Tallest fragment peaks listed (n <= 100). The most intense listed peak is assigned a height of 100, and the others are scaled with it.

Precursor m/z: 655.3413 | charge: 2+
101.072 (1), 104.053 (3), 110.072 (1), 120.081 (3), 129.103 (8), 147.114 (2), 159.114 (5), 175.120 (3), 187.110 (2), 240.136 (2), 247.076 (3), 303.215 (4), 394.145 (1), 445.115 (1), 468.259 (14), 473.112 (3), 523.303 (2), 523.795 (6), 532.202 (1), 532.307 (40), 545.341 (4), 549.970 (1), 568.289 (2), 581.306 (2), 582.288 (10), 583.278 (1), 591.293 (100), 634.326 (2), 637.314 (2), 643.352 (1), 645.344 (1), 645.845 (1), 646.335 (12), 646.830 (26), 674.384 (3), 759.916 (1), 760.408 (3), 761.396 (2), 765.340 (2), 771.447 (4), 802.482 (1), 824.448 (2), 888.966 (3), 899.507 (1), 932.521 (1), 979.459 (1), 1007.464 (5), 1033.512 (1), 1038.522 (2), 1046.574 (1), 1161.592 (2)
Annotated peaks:
  147.114 y1
  303.215 y2
  545.341 y4
  532.307 y8 2+
  247.076 b2
  394.145 b3
  765.340 b6
  1007.464 b8
  582.288 b9 2+
  129.103 y1-H2O
  771.447 y6-NH3
  899.507 y7-NH3
  1046.574 y8-NH3
  523.303 y8-H2O 2+
  523.795 y8-NH3 2+
  581.306 y9-NH3 2+
  646.335 precursor-H2O 2+
  646.830 precursor-NH3 2+
  101.072 immonium Q
  104.053 immonium M
  120.081 immonium F
Matches: {"MDFQSRLERK": 0.99}
Modifications: none; Chemical formula: C55H92N18O17S; Theoretical neutral mass: 1308.6609 Da; Precursor error: +5.5 ppm; Matched intensity: 45%; Bonds covered: 5 of 9; Measured neutral mass: 1308.668 Da

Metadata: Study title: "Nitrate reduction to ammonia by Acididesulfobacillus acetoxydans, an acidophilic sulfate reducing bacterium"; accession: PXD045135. The sample was sourced from Acididesulfobacillus acetoxydans. Recorded for this sample: strain: DSM 29876; material: cells; medium: anoxic basal medium with glycerol and yeast extract; time: mid-exponential phase; treatment: sulfate as electron acceptor (20 mM sulfate). The proteins were cleaved with trypsin. Instrument and fragmentation method: Orbitrap Exploris 480, HCD.